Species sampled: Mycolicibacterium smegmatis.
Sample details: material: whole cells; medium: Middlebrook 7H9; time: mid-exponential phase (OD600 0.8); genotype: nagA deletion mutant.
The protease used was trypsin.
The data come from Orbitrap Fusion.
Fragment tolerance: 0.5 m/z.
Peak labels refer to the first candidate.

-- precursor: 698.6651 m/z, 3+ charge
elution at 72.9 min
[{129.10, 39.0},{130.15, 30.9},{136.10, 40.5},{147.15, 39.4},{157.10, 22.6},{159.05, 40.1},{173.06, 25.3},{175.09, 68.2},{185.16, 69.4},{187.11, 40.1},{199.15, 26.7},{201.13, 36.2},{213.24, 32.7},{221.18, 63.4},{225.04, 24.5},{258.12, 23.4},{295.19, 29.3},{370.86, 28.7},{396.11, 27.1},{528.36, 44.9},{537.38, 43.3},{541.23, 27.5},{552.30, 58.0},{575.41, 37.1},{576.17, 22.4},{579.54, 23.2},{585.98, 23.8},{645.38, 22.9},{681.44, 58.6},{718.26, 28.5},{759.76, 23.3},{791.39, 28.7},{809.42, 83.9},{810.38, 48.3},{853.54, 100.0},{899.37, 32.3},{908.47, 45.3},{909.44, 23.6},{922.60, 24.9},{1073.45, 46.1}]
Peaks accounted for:
136.10  Imm-Y
157.10  y1-H2O
175.09  y1
221.18  a2
528.36  b10-H2O++
537.38  b10++
552.30  y4
681.44  y5
791.39  y6-H2O
809.42  y6
810.38  y6 M+1
908.47  y7
909.44  y7 M+1
1073.45  b10
First choice: M(ox)TGSLHDAEDLVQETYLR, 0.90
Elemental formula: C88H140N24O33S; Theoretical neutral mass: 2092.9735 Da; Error: -0.0 ppm; Share of listed intensity explained: 43%; Bond coverage: 6 of 17; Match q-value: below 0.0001; Stretches of unproven order: M1-D10, T15-L17